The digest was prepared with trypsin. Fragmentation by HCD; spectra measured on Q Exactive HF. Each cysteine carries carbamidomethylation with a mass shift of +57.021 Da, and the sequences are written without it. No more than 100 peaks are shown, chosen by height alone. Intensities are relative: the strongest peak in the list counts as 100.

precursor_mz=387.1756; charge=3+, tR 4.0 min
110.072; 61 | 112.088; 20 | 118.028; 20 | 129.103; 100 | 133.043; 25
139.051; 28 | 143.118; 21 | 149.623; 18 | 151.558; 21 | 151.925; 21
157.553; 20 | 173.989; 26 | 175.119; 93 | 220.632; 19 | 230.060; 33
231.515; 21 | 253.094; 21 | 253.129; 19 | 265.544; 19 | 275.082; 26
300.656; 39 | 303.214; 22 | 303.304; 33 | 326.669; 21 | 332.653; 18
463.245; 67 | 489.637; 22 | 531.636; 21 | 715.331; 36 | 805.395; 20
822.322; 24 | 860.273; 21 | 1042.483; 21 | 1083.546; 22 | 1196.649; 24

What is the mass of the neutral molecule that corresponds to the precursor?
Multiplying (m/z − 1.00728) by 3 gives a neutral mass of 1158.505 Da.

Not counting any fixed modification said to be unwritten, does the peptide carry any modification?
The answer is no.

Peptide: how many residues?
It has 9 residues.

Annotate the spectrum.
175.119 is y1 +R, 303.214 is y2 +K, 463.245 is y3 +C, 300.656 is y4 2+ +H, 715.331 is y5 +D, 275.082 is b2 +CN, 133.043 is a1, 110.072 is H immonium, 112.088 is R-NH3 immonium

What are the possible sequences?
CNAVDHCKR 99%

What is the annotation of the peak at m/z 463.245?
At m/z 463.245 the ion is y3, which denotes the last 3 residues (CKR), charge 1+.

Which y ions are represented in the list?
y1, y2, y3, y4 and y5.

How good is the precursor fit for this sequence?
The mass error is +2.3 ppm, as the calculated m/z is 387.1747.

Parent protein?
Prosaposin (Psap, Q61207), residues 545 to 553.